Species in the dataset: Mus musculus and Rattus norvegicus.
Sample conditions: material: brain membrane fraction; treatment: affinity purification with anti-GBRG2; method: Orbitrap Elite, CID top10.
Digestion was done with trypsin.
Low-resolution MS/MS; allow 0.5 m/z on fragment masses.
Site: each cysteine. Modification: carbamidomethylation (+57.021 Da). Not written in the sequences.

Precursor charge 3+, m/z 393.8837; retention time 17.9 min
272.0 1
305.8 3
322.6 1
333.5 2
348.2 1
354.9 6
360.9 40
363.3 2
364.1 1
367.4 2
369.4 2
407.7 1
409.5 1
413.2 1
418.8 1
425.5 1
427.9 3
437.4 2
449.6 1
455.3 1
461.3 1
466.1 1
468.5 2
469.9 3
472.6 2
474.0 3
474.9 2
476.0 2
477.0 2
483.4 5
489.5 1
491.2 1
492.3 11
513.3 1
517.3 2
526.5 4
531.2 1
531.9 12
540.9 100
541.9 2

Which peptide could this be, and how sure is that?
- VPEEALKHEK, near certain

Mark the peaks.
y9^2 at 540.9, y9^3 at 360.9, y9-H2O^2 at 531.9, y8^2 at 492.3, y7^2 at 427.9, y6^2 at 363.3

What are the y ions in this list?
y6, y7, y8 and y9.

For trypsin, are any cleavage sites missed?
1 in total, after K7.

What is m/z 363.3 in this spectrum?
The peak at m/z 363.3 is assigned to y6^2, which represents the last 6 residues (ALKHEK), charge 2+.